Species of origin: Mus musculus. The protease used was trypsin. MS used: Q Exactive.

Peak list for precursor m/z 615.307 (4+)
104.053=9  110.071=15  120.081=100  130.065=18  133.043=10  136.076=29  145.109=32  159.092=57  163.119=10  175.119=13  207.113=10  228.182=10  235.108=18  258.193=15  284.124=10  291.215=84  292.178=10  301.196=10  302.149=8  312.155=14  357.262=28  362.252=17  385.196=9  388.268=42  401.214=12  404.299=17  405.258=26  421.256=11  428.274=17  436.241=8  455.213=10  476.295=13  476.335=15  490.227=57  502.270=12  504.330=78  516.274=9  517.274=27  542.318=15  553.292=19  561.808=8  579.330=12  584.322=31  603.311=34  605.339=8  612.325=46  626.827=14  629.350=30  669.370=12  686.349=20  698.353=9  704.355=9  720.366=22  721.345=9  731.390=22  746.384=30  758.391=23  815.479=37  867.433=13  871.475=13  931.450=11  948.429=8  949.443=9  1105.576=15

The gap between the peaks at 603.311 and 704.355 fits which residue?
The peaks are 101.044 apart, matching threonine (T) with residue mass 101.048.

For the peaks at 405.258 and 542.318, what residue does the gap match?
The match is histidine (H): gap 137.060, residue mass 137.059.

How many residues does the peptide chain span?
The peptide has 19 residues.

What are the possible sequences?
(+144.10)-SEEITTGSAWFSFLESHNK(+144.10) - confident, 99%

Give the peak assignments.
Imm-F = 120.08; y1 = 291.22; Imm-W = 159.09; b3 = 490.23; y4-NH3 = 612.33; b4 = 603.31; whole tag = 145.11; y11-H2O 2+ = 746.38; y4 = 629.35; y2 = 405.26; y5 = 758.39; b5-H2O = 686.35; y8 2+ = 553.29; int(FS) = 235.11; Imm-H = 110.07; y3 = 542.32; y8 = 1105.58; y9 2+ = 626.83; y6 = 871.48; b8-H2O = 931.45; int(FS-CO) = 207.11; b5 = 704.36; y6 2+ = 436.24

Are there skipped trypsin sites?
No missed cleavages.

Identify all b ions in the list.
b3, b4 and b5.

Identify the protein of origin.
Astrocytic phosphoprotein PEA-15 (Pea15, Q62048), residues 36 to 54; it is shared, with other genes numbering 1.

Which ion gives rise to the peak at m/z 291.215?
The signal at m/z 291.215 is annotated y1: the last residue (K), charge 1+.